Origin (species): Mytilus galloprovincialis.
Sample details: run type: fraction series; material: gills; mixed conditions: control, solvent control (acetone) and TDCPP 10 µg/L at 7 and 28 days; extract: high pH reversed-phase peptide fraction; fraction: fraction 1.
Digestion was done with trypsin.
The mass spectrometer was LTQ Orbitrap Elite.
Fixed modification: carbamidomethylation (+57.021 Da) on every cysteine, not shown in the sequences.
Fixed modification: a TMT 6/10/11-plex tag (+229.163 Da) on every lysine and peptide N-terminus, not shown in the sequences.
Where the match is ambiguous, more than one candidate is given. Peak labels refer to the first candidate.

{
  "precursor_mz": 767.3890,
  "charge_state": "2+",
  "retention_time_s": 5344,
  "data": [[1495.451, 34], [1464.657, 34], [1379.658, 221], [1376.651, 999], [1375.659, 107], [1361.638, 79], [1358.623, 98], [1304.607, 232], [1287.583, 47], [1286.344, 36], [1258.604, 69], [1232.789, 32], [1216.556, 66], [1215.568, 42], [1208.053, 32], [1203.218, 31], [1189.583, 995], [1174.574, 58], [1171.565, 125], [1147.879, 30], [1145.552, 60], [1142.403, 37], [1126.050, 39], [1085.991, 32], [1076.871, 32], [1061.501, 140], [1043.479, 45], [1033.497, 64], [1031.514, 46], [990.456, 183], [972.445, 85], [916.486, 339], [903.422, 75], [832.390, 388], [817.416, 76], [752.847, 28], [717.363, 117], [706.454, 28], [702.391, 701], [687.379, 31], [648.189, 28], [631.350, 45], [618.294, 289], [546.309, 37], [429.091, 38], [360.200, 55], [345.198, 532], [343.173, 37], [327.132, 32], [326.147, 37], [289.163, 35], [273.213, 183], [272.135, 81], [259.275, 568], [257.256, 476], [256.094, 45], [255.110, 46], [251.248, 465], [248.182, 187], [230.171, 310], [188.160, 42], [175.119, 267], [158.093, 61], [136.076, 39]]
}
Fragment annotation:
y1-NH3 158.09
y1 175.12
cleaved tag 230.17
y2-NH3 272.14
y2 289.16
y3-NH3 343.17
b1 345.20
y3 360.20
b4 618.29
y6 631.35
y7 702.39
b5 717.36
y8 817.42
b6 832.39
b7 903.42
y9 916.49
b8-H2O 972.45
b8 990.46
y10 1031.51
a9 1033.50
b9-H2O 1043.48
b9 1061.50
y12-H2O 1171.57
b10 1174.57
y12 1189.58
Top candidate: N(deam)GTDVDASALANR [99%]
Mods: deamidation on N1
Calculated monoisotopic mass: 1532.7634 Da
Error: +0.1 ppm
Intensity explained: 52%
Bonds covered: 11 of 12
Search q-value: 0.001
Protein: Caspase 7 (MGAL_10B020689, A0A8B6CB06)
Observed mass: 1532.763 Da
Order taken from the database: G2-T3